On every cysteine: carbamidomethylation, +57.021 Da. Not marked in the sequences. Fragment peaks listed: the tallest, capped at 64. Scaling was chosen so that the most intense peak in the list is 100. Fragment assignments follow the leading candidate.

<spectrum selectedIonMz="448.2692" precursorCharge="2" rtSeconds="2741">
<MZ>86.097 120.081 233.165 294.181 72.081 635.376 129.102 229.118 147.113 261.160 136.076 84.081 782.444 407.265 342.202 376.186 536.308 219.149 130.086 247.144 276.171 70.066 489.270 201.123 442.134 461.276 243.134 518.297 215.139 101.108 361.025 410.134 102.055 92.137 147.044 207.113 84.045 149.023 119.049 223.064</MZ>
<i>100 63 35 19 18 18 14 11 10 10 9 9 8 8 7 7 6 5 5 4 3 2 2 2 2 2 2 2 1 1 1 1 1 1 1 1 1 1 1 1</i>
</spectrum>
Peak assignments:
72.08: immonium V
84.05: immonium E-H2O
84.08: immonium K-NH3
86.10: immonium L/I
101.11: immonium K
102.06: immonium E
120.08: immonium F
129.10: y1-H2O
130.09: y1-NH3
147.11: y1
201.12: internal VE-CO
215.14: internal EI-CO
219.15: internal FV-CO
229.12: internal VE
233.17: a2
243.13: internal EI
247.14: internal FV
261.16: b2
276.17: y2-H2O
294.18: y2
342.20: internal VEI
376.19: internal FVE
407.27: y3
461.28: a4
489.27: b4
518.30: y4-H2O
536.31: y4
635.38: y5
782.44: y6
Suggested sequence: LFVEIFK
Reliability: confident, 99%
Not ruled out: -
PTMs: none; Molecular formula: C46H70N8O10; Error: +2.6 ppm; Protein: S-layer domain-containing protein (Cthe_1368, A3DF71); Residues: 151-157; Species: Acetivibrio thermocellus; Measured neutral mass: 894.524 Da

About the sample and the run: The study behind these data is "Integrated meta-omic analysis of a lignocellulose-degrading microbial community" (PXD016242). Sample details: organism: SEM1b microbial consortium (Ruminiclostridium thermocellum, Coprothermobacter proteolyticus, Methanothermobacter thermautotrophicus and others); material: cells from culture; medium: spruce cellulose medium; time: 23 h. Enzymatic digestion was performed using trypsin. Mass spectrometer Q Exactive, fragmentation HCD.